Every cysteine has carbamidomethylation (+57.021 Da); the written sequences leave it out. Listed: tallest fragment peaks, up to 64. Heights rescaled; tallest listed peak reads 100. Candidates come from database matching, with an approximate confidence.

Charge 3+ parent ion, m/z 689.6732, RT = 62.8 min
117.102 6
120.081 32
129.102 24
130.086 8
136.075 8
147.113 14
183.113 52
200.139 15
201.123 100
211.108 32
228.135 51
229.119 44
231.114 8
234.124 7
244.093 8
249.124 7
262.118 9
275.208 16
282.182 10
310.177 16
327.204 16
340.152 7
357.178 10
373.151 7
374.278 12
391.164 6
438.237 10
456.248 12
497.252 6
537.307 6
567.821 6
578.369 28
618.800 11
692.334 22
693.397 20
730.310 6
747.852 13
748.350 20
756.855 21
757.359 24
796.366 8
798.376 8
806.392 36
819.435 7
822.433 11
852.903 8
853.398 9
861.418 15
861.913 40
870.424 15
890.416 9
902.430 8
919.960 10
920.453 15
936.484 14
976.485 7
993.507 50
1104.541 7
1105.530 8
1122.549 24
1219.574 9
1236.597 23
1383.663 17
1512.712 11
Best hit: EVVQVEFNEGNEDGFVKK - 99%
Modified residues: none
Theoretical neutral mass: 2065.9956 Da
Precursor mass error: +1.0 ppm
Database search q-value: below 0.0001
From protein: Rhodanese-like domain-containing protein 4A, chloroplastic (KIW84_033341, A0A9D4Y0E4)
Taxon: Pisum sativum
Measured neutral mass: 2065.998 Da
Stretches of unproven order: E1-V2, G14-F15
Labelled peaks: immonium F 120.081, y1-H2O 129.102, y1-NH3 130.086, y1 147.113, internal VQ-CO 200.139, a2 201.123, b2-H2O 211.108, internal VQ 228.135, b2 229.119, internal FN-CO 234.124, internal NE 244.093, internal FN 262.118, y2 275.208, b3-H2O 310.177, internal VVQ 327.204, internal QVE 357.178, internal EFN-H2O 373.151, y3 374.278, internal EFN 391.164, b4-H2O 438.237, b4 456.248, y9^2 497.252, b5-H2O 537.307, y5 578.369, y11^2 618.800, y12^2 692.334, y6 693.397, y13-H2O^2 747.852, y13-NH3^2 748.350, y13^2 756.855, y13^2 13C 757.359, y14^2 806.392, y7 822.433, y15-H2O^2 861.418, y15-NH3^2 861.913, y15^2 870.424, y16^2 919.960, y8 936.484, y9-NH3 976.485, y9 993.507, y10-H2O 1104.541, y10-NH3 1105.530, y10 1122.549, y11-NH3 1219.574, y11 1236.597, y12 1383.663, y13 1512.712

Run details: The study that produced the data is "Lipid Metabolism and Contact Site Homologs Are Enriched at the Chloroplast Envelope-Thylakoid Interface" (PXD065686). Sample source (organism): Lathyrus oleraceus. Sample conditions: material: chloroplast membrane fraction; extract: sucrose gradient membrane fraction, in-gel tryptic digest. The peptides come from proteins digested with trypsin. Instrument for these spectra: Orbitrap Eclipse.